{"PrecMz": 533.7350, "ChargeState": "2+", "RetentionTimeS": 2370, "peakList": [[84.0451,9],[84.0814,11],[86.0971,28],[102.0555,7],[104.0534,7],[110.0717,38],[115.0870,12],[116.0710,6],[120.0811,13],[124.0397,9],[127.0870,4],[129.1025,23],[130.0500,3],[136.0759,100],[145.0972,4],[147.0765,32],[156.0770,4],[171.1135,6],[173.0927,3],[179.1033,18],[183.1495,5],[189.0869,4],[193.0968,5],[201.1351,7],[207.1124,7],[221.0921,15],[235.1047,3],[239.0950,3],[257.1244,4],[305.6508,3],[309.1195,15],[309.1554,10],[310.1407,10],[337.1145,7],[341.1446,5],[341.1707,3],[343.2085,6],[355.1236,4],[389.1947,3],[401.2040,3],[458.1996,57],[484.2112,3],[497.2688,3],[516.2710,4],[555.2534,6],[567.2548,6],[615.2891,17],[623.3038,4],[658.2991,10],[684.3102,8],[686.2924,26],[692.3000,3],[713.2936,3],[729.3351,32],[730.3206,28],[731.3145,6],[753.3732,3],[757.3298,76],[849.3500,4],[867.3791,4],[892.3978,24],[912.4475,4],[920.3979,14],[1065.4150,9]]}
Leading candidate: GREDPMAYGA [99%]
Modified residues: none
Elemental formula: C44H67N13O16S
Precursor error: +0.5 ppm
Matched intensity: 53%
Backbone bonds with an ion: 5 of 9
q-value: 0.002
Measured neutral mass: 1065.455 Da
Order taken from the database: G1-D4, G9-A10
Peaks accounted for: Imm-Y (136.0759), b7 (757.3298), b4 (458.1996), y2 (147.0765), a7 (729.3351), b6 (686.2924), a8 (892.3978), YG internal (221.0921), b8 (920.3979), a6 (658.2991), y3 (310.1407), Imm-E-18 (84.0451), Imm-E (102.0555), Imm-M (104.0534), b5 (555.2534), YG-28 internal (193.0968)

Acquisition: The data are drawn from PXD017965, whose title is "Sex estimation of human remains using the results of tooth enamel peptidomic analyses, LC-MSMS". This sample is of Homo sapiens origin. Sample details: material: tooth enamel (archaeological remains). A protease was not used on the sample before the peptides were measured. Instrument used: Q Exactive.